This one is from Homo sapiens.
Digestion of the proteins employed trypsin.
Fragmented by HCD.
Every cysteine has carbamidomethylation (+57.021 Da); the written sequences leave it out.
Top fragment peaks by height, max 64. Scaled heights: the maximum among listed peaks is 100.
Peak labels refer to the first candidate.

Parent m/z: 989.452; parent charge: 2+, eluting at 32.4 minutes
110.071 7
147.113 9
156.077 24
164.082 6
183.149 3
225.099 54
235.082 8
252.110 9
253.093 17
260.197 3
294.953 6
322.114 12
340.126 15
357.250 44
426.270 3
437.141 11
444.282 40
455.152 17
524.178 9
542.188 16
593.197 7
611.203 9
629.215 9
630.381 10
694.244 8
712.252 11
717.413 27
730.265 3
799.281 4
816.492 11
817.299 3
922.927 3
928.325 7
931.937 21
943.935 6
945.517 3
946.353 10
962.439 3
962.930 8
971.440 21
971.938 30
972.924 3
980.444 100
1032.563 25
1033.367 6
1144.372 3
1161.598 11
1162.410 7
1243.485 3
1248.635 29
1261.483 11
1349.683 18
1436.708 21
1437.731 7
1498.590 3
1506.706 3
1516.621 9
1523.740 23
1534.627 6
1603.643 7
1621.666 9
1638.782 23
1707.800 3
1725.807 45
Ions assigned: 147.113 [y1 +K], 260.197 [y2 +L], 357.250 [y3 +P], 444.282 [y4 +S], 630.381 [y6 +SV], 717.413 [y7 +S], 816.492 [y8 +V], 945.517 [y9 +E], 1032.563 [y10 +S], 1161.598 [y11 +E], 1248.635 [y12 +S], 1349.683 [y13 +T], 1436.708 [y14 +S], 1523.740 [y15 +S], 1638.782 [y16 +D], 1725.807 [y17 +S], 931.937 [y18^2+ +H], 253.093 [b2 +N(+0.98)H], 340.126 [b3 +S], 455.152 [b4 +D], 542.188 [b5 +S], 629.215 [b6 +S], 730.265 [b7 +T], 817.299 [b8 +S], 946.353 [b9 +E], 1033.367 [b10 +S], 1162.410 [b11 +E], 1261.483 [b12 +V], 1534.627 [b15 +SSV], 1621.666 [b16 +S], 426.270 [y4-H2O], 1506.706 [y15-NH3], 1707.800 [y17-H2O], 922.927 [y18-H2O^2+], 235.082 [b2-H2O], 322.114 [b3-H2O], 437.141 [b4-H2O], 524.178 [b5-H2O], 611.203 [b6-H2O], 712.252 [b7-H2O], 799.281 [b8-H2O], 928.325 [b9-H2O], 1243.485 [b12-H2O], 1516.621 [b15-H2O], 1603.643 [b16-H2O], 225.099 [a2], 980.444 [parent-H2O^2+], 110.071 [immonium H]
Possible identities:
1) N(+0.98)HSDSSTSESEVSSVSPLK: 99%
Modified residues: deamidation on N1; Formula: C79H128N22O37; Calculated mass: 1976.8811 Da; Matched intensity: 84%; Bonds covered: 17 of 18; Protein: Serine/threonine-protein phosphatase 4 regulatory subunit 2 (PPP4R2, Q9NY27); Location: 211-229; Taxon: Homo sapiens; Precursor neutral mass: 1976.889 Da; Order taken from the database: S14-V15